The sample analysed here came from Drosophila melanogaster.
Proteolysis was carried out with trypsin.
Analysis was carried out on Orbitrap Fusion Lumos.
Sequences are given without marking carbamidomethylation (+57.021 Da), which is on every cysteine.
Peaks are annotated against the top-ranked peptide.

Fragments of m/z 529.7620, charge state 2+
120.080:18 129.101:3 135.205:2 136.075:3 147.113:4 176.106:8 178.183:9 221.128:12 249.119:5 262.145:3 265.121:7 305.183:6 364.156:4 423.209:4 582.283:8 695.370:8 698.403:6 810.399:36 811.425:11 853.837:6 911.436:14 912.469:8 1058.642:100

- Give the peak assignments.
  147.113 → y1 +K
305.183 → y3 +TG
582.283 → y5 +NY
695.370 → y6 +I
810.399 → y7 +D
911.436 → y8 +T
249.119 → b2 +FT
364.156 → b3 +D
129.101 → y1-H2O
221.128 → a2
120.080 → F immonium
136.075 → Y immonium

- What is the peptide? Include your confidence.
  FTDINYTGK (very strong, 99%)

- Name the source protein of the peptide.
  NADH-ubiquinone oxidoreductase 75 kDa subunit, mitochondrial (ND-75, Q94511), residues 163 to 171; number of other genes with the same peptide: 1.

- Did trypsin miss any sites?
  No.

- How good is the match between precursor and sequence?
  Calculated m/z 529.7613 implies an error of +1.3 ppm.

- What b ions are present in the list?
  b2 and b3.